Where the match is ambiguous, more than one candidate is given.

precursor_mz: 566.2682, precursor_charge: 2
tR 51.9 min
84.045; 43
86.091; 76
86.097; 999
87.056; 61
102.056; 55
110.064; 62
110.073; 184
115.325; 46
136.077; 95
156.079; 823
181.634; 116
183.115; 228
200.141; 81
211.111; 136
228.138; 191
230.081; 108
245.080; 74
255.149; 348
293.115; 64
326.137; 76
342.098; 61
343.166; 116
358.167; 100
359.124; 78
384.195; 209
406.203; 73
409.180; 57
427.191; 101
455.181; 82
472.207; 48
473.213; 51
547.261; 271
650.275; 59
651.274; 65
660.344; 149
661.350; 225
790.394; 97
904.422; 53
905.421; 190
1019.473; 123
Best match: LNDELYEVH [secure]
PTMs: none
Precursor error: -2.3 ppm
Intensity explained: 74%
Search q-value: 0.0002
Precursor neutral mass: 1130.522 Da
Cleavage: one end was not made by the enzyme
Ions assigned: 84.045 -> imm E-H2O, 86.097 -> imm L/I, 87.056 -> imm N, 102.056 -> imm E, 110.073 -> imm H, 136.077 -> imm Y, 156.079 -> y1+, 200.141 -> a2+, 211.111 -> b2-NH3+, 228.138 -> b2+, 230.081 -> internal ND, 245.080 -> internal DE, 255.149 -> y2+, 293.115 -> internal YE, 326.137 -> b3-NH3+, 343.166 -> b3+, 358.167 -> internal DEL, 359.124 -> internal NDE, 384.195 -> y3+, 406.203 -> internal ELY, 455.181 -> b4-NH3+, 472.207 -> b4+, 547.261 -> y4+, 660.344 -> y5+, 904.422 -> y7+

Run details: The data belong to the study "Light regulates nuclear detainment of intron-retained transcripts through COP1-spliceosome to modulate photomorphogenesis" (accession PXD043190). Derived from Arabidopsis thaliana. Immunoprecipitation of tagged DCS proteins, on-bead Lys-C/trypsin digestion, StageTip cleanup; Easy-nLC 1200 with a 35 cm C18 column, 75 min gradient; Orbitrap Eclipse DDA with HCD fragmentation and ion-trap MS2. Conditions of this sample: genotype: DCS2 overexpression (YFP tag); treatment: immunoprecipitation bait DCS2 (YFP tag). Proteins were digested with trypsin. Fragmentation used: HCD.